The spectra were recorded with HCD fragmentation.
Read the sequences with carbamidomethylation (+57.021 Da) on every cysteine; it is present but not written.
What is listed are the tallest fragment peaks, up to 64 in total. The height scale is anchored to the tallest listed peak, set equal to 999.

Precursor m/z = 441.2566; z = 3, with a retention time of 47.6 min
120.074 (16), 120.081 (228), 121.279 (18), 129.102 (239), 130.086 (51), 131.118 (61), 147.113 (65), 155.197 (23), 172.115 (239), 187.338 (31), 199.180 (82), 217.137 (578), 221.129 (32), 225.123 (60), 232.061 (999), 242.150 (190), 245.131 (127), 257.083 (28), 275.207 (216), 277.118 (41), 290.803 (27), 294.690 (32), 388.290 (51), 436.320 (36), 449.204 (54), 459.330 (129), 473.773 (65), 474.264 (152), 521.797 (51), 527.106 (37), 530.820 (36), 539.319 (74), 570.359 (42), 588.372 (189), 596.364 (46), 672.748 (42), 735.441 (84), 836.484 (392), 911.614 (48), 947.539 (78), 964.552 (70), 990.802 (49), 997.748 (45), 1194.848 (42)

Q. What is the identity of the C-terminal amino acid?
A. It is lysine (K).

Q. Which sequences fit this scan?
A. MLLQTFEAIKK
Confidence: 0.99

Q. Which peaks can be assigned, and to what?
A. 217.137 a2, 836.484 y7, 129.102 y1-H2O, 120.081 immonium F, 275.207 y2, 242.150 internal LQ, 588.372 y5, 474.264 y8-NH3^2, 459.330 y4, 245.131 b2, 735.441 y6, 539.319 y9^2, 964.552 y8, 473.773 y8-H2O^2, 147.113 y1, 449.204 internal TFEA, 388.290 y3, 130.086 y1-NH3, 570.359 y5-H2O, 277.118 internal FE, 294.690 y5^2

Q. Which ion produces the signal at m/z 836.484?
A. At m/z 836.484: y7, corresponding to the last 7 residues (TFEAIKK), charge 1+.